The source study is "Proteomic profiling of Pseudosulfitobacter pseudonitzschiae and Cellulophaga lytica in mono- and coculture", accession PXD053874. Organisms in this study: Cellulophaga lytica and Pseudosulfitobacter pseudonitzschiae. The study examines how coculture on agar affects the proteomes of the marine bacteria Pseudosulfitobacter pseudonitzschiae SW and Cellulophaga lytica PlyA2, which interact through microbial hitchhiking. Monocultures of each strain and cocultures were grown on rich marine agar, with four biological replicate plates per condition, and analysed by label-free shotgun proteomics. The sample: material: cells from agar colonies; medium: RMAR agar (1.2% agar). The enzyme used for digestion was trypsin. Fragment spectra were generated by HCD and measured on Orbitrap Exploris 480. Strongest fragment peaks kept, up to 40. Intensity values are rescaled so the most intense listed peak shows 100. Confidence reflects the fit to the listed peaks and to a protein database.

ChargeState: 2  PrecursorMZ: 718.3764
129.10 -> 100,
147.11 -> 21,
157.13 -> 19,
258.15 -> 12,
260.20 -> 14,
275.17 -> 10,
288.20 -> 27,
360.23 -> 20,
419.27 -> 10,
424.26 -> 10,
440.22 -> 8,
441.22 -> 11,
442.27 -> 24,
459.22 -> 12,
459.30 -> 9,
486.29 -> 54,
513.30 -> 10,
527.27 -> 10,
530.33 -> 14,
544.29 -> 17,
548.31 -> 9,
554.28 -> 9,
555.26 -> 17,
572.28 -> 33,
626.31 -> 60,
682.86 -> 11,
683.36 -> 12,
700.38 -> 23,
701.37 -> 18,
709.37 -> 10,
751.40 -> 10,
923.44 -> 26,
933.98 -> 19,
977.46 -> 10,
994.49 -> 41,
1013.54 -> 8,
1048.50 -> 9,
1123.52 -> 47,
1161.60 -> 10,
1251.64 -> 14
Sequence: ALKEAGDYEALQK (0.99)
Formula: C63H102N16O22
Mass error: +1.9 ppm
Cleavages seen: 10 of 12
Source protein: Small ribosomal subunit protein uS14 (rpsN, F0RF05)
Position in protein: 26-38
Residues whose order the peaks leave open: G6-D7, Y8-E9
Explained peaks: 129.10 is y1-H2O | 147.11 is y1 | 157.13 is a2 | 258.15 is y2-NH3 | 275.17 is y2 | 424.26 is b4-H2O | 442.27 is b4 | 459.30 is y4 | 513.30 is b5 | 572.28 is b11-H2O++ | 626.31 is y11++ | 682.86 is y12++ | 683.36 is y12++ iso1 | 709.37 is precursor-H2O++ | 751.40 is y6 | 923.44 is y8 | 977.46 is b9 | 994.49 is y9 | 1048.50 is b10 | 1123.52 is y10 | 1251.64 is y11